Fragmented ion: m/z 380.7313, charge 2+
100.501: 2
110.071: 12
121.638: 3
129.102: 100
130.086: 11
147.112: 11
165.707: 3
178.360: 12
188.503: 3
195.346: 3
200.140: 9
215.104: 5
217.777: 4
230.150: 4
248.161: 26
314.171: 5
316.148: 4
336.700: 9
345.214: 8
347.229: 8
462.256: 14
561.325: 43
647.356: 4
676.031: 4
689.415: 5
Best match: AKVDVTK
Match confidence: 0.99
Molecular formula: C33H61N9O11; Explained intensity: 84%; Cleavages seen: 6 of 6; Protein match: Large ribosomal subunit protein uL1 (rplA, Q9KV33); Taxon: Vibrio cholerae
Peak annotations: y1-H2O (129.102); y5 (561.325); y2 (248.161); y4 (462.256); y1 (147.112); y1-NH3 (130.086); b2 (200.140); y6-NH3++ (336.700); y3 (347.229); y6++ (345.214); y6 (689.415); internal VDV (314.171); internal VD (215.104); y2-H2O (230.150); internal DVT (316.148)

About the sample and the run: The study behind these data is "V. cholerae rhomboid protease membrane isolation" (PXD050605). This one is from Vibrio cholerae O1 biovar El Tor str. N16961. Sample details: strain: N16961; material: membrane fraction; fraction: gel band 10. Proteins were digested with trypsin. Acquired on Orbitrap Fusion Lumos.